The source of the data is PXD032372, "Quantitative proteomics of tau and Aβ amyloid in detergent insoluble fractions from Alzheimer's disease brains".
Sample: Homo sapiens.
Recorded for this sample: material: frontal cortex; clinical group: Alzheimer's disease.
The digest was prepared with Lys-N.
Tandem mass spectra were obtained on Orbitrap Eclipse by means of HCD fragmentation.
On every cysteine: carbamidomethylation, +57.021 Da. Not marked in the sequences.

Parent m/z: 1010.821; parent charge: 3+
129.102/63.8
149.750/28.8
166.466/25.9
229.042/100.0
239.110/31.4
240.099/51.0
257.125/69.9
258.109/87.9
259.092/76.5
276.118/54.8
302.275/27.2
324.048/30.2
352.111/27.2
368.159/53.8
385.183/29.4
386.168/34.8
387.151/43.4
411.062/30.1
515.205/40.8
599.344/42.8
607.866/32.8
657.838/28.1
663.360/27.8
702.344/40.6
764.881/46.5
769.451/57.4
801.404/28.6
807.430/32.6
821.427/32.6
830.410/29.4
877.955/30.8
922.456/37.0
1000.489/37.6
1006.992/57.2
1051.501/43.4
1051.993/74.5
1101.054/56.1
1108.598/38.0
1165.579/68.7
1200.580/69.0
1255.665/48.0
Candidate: KDINKVAEDLESEGLMAEEVQAVQQQE
Estimated confidence: probable, 90%
Mods: none
Molecular formula: C126H208N34O50S
Matched intensity: 56%
Organism: Homo sapiens
Measured neutral mass: 3029.441 Da
Termini: one end was not made by the enzyme
Stretches of unproven order: K1-K5, V6-A7, E8-E11, S12-G14, M16-A17, V23-Q25, Q26-E27
Marked peaks: {"y2": 276.118, "y6": 702.344, "y7": 830.410, "b5": 599.344, "b7": 769.451, "b11": 1255.665, "b14++": 764.881, "b15++": 821.427, "b17++": 922.456, "b19++": 1051.501, "b20++": 1101.054, "b22++": 1200.580, "y2-H2O": 258.109, "y2-NH3": 259.092, "y3-H2O": 386.168, "y3-NH3": 387.151, "y4-NH3": 515.205, "b10-H2O": 1108.598, "int QQ": 257.125, "int QQQ": 385.183, "b19++ iso1": 1051.993}